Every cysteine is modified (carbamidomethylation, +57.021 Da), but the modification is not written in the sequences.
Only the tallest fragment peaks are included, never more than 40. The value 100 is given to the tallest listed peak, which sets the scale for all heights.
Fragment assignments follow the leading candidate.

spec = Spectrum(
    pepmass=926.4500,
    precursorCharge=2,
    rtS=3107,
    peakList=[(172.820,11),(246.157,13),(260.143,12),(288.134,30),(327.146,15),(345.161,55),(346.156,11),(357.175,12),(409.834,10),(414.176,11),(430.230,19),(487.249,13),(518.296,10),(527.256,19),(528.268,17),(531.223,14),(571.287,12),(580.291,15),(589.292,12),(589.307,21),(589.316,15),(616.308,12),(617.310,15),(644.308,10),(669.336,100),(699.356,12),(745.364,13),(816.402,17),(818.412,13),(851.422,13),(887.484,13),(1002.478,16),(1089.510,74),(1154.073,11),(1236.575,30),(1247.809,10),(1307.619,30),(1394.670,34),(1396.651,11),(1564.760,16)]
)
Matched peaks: y2 = 246.157; y5 = 669.336; y6 = 816.402; y7 = 1002.478; y8 = 1089.510; y9 = 1236.575; y10 = 1307.619; y11 = 1394.670; y13 = 1564.760; b2 = 288.134; b3 = 345.161; b6 = 616.308; b3-H2O = 327.146; b5-H2O = 527.256; b7-H2O = 745.364; a2 = 260.143
Suggested sequence: TWGLSAFSWFPYYAR (near certain, 99%)
Modifications: none
Theoretical neutral mass: 1850.8780 Da
Matched intensity: 61%
Bond coverage: 10 of 14
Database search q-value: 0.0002
Order taken from the database: T1-W2, P11-Y13, A14-R15

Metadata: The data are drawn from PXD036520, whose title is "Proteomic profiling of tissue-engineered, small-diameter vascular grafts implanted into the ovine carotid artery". The sample analysed here came from Ovis aries. Digestion: trypsin. The mass spectrometer was timsTOF Pro.